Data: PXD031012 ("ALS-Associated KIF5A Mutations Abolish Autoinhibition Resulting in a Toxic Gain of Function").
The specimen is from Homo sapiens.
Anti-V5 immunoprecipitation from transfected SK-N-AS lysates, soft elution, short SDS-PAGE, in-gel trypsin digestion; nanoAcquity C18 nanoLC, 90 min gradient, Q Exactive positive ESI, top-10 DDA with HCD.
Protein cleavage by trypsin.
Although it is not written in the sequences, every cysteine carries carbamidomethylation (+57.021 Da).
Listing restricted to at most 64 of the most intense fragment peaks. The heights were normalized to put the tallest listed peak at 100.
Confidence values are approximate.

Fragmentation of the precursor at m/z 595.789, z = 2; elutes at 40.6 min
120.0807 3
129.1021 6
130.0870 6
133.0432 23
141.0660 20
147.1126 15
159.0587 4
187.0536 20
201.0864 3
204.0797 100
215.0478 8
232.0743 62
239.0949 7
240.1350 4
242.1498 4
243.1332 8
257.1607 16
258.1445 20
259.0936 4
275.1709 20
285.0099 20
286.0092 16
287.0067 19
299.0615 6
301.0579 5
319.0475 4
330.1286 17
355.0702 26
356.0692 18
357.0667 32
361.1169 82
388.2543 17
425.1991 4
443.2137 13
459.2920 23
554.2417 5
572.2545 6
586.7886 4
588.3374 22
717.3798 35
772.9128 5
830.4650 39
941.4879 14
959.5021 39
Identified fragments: y1+ (147.1126), y2+ (275.1709), y3+ (388.2543), y4+ (459.2920), y5+ (588.3374), y6+ (717.3798), y7+ (830.4650), y8+ (959.5021), b2+ (232.0743), b3+ (361.1169), y1-H2O+ (129.1021), y1-NH3+ (130.0870), y2-H2O+ (257.1607), y2-NH3+ (258.1445), y8-H2O+ (941.4879), a1+ (133.0432), a2+ (204.0797), precursor-H2O++ (586.7886), internal AE (201.0864), internal LQ (242.1498), internal EL (243.1332), internal EE (259.0936), internal EEA (330.1286), internal AELE (443.2137)
Rank 1: CAELEEALQK
Conf.: 99%
Modifications: only the fixed ones
Chemical formula: C49H83N13O19S
Bond coverage: 8 of 9
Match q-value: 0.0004
Source protein: Citron Rho-interacting kinase (CIT, O14578)
Protein's organism: Homo sapiens
Order taken from the database: C1-A2